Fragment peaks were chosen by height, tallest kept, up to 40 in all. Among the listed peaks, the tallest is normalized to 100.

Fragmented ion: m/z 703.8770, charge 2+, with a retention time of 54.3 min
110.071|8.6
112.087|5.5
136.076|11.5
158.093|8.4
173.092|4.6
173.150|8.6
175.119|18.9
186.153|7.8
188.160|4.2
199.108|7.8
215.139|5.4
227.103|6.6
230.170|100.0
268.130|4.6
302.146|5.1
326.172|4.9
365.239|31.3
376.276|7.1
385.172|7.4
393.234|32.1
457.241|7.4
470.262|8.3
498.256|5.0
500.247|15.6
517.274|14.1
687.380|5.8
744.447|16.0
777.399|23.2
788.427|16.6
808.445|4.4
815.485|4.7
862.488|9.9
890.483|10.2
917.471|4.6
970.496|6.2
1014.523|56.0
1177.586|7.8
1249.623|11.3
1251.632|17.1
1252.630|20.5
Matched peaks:
  175.119 y1
  517.274 y5
  687.380 y7
  788.427 y8
  917.471 y9
  1014.523 y10
  393.234 b1
  777.399 b5
  890.483 b6
  158.093 y1-NH3
  302.146 y3-NH3
  500.247 y5-NH3
  365.239 a1
  862.488 a6
  199.108 int PT
  227.103 int PE
  385.172 int PETG
  498.256 int PETGI
  112.087 Imm-R-NH3
  136.076 Imm-Y
  230.170 intact tag
Proposed sequence: [TMT6plex]-YPETGIPTSGR, probability 99%
PTMs: a TMT 6/10/11-plex tag on the N-terminus
Error: -0.7 ppm
Bonds covered: 7 of 10
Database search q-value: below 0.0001
Organism: Drosophila melanogaster
Residues the ladder does not order: P7-G10

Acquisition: The analysed material came from Drosophila melanogaster. Proteolytic enzyme: trypsin. The data were collected using HCD fragmentation.